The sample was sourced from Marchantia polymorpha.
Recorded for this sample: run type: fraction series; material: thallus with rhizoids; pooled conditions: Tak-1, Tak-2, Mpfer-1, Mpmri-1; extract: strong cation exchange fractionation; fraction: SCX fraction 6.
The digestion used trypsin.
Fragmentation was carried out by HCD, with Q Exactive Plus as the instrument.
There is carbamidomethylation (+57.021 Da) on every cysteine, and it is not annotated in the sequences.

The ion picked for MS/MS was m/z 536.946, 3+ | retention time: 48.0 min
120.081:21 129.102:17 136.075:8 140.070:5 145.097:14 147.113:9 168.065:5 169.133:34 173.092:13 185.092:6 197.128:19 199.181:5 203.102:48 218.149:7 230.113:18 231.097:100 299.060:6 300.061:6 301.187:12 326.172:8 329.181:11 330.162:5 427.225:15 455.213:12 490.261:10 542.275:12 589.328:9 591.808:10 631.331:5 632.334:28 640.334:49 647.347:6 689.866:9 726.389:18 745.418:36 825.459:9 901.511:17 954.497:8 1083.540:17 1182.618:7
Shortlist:
1. TEVPVEEVHVNGTAK [almost certain, 99%]
Modified residues: none; Chemical formula: C69H113N19O25; Calculated mass: 1607.8155 Da; Share of listed intensity explained: 75%; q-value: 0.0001; Species: Marchantia polymorpha; Residues the ladder does not order: T1-E2, N11-T13
Ions assigned: 129.10 y1-H2O, 145.10 internal TA-CO, 147.11 y1, 169.13 internal VP-CO, 173.09 internal TA, 197.13 internal VP, 203.10 a2, 218.15 y2, 230.11 internal GTA, 231.10 b2, 301.19 y3-H2O, 326.17 internal EVP, 330.16 b3, 427.23 y12 3+, 455.21 internal PVEE, 490.26 y5, 542.28 y10 2+, 589.33 y6, 591.81 y11 2+, 631.33 y12-H2O 2+, 640.33 y12 2+, 689.87 y13 2+, 726.39 y7, 825.46 y8, 954.50 y9, 1083.54 y10, 1182.62 y11